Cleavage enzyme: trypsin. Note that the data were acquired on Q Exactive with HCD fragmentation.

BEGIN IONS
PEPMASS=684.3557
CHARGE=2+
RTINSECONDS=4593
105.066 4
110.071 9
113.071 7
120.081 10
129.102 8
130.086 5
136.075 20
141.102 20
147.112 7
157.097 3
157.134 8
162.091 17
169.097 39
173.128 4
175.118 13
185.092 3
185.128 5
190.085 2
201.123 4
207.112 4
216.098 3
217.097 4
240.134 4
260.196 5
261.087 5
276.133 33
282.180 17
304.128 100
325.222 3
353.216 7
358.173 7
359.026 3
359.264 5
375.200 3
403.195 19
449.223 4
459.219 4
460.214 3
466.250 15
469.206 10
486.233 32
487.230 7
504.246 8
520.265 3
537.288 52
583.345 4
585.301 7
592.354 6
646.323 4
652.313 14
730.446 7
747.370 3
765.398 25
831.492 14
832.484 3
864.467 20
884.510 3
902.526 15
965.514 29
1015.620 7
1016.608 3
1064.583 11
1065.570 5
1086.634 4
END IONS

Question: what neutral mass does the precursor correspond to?
1366.697 Da. Working: subtract the proton mass 1.00728 from the m/z, then multiply by 2.

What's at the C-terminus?
Arginine, written R.

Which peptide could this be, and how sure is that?
- [+26.0157]-YNVTVIDAPGHR - probable, 90%

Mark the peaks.
175.118 [y1] | 466.250 [y4] | 537.288 [y5] | 652.313 [y6] | 765.398 [y7] | 864.467 [y8] | 965.514 [y9] | 1064.583 [y10] | 190.085 [b1] | 304.128 [b2] | 403.195 [b3] | 504.246 [b4] | 449.223 [y4-NH3] | 520.265 [y5-NH3] | 486.233 [b4-H2O] | 585.301 [b5-H2O] | 162.091 [a1] | 276.133 [a2] | 375.200 [a3] | 141.102 [internal AP-CO] | 169.097 [internal AP] | 173.128 [internal VT-CO] | 201.123 [internal VT] | 110.071 [H immonium] | 136.075 [Y immonium]